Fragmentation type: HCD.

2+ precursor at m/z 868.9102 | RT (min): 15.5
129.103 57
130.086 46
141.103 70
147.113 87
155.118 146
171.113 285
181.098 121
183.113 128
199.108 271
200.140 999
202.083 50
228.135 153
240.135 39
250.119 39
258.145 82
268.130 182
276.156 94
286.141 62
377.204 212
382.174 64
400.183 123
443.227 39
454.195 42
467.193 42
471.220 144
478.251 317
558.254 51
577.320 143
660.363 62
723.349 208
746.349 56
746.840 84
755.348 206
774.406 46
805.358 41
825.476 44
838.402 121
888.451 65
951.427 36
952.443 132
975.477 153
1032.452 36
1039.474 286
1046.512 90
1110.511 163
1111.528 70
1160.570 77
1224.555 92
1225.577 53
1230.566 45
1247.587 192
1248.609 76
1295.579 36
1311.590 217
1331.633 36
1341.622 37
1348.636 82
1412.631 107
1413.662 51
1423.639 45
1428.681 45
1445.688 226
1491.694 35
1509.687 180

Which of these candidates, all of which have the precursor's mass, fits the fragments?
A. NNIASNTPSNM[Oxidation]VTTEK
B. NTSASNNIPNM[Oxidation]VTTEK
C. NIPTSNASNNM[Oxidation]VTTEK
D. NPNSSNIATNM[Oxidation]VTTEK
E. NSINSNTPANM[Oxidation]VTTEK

The peptide is NIPTSNASNNM[Oxidation]VTTEK (C). Count of matched b and y ions: 6 for A, 6 for B, 15 for C, 6 for D and 7 for E.

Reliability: 0.99
Ion assignments:
y1: 147.113
y2: 276.156
y3: 377.204
y4: 478.251
y5: 577.320
y7: 838.402
y8: 952.443
y9: 1039.474
y10: 1110.511
y11: 1224.555
y12: 1311.590
y13: 1412.631
y14: 1509.687
y14²⁺: 755.348
b2: 228.135
y1-H2O: 129.103
y1-NH3: 130.086
y2-H2O: 258.145
y7-CH4SO: 774.406
y9-CH4SO: 975.477
y10-CH4SO: 1046.512
y12-CH4SO: 1247.587
y13-CH4SO: 1348.636
y14-CH4SO: 1445.688
y14-CH4SO²⁺: 723.349
y14-H2O²⁺: 746.349
y14-NH3²⁺: 746.840
a2: 200.140
internal-PT-CO: 171.113
internal-PT-H2O: 181.098
internal-PT: 199.108
internal-SN: 202.083
internal-PTS-H2O: 268.130
internal-PTS: 286.141
internal-PTSN: 400.183
internal-PTSNA: 471.220
internal-PTSNAS: 558.254